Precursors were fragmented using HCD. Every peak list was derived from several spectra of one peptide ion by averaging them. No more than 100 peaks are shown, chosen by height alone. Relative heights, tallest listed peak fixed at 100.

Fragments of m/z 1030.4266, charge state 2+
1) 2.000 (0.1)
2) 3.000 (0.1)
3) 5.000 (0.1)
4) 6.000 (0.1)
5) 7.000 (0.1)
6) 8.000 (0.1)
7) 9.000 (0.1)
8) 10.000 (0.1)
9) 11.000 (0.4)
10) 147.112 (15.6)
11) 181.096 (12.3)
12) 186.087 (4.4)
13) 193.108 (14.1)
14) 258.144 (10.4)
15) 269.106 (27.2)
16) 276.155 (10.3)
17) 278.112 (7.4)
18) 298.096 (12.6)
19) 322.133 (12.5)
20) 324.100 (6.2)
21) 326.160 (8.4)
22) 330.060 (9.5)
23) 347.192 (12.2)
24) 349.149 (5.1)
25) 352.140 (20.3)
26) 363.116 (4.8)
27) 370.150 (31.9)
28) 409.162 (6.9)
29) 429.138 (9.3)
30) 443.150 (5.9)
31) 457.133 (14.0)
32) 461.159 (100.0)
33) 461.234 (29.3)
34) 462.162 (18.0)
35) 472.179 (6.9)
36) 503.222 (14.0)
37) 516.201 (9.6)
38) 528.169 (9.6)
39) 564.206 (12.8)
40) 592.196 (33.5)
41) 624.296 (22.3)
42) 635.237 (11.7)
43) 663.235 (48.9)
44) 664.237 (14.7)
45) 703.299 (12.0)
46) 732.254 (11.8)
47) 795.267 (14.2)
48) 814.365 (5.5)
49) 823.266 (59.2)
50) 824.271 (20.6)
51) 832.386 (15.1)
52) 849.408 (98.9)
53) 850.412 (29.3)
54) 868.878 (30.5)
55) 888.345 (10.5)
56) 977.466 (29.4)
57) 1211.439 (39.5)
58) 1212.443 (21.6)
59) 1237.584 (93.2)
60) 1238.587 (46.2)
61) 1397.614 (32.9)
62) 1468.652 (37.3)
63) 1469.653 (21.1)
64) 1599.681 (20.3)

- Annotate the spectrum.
  147.11 y1 +K, 276.16 y2 +E, 347.19 y3 +A, 461.23 y4 +N, 624.30 y5 +Y, 849.41 y7 +PQ, 977.47 y9 +GA, 1237.58 y11 +PY, 1397.61 y12 +C(+57.02), 1468.65 y13 +A, 1599.68 y14 +M, 868.88 y15++ +H, 324.10 b2 +YC(+57.02), 461.16 b3 +H, 592.20 b4 +M, 663.24 b5 +A, 823.27 b6 +C(+57.02), 1211.44 b10, 258.14 y2-H2O, 832.39 y7-NH3, 443.15 b3-H2O, 564.21 a4, 635.24 a5, 795.27 a6, 186.09 internal NA, 269.11 internal HM, 278.11 internal YN, 298.10 internal C(+57.02)H, 349.15 internal YNA, 363.12 internal MAC(+57.02), 429.14 internal C(+57.02)HM, 503.22 internal PQYN, 703.30 internal PQYNAE, 462.16 b3 isotope, 664.24 b5 isotope, 824.27 b6 isotope, 850.41 y7 isotope, 1212.44 b10 isotope, 1238.59 y11 isotope, 1469.65 y13 isotope

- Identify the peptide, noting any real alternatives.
  YC(+57.02)HMAC(+57.02)PYGAPQYNAEK [0.99]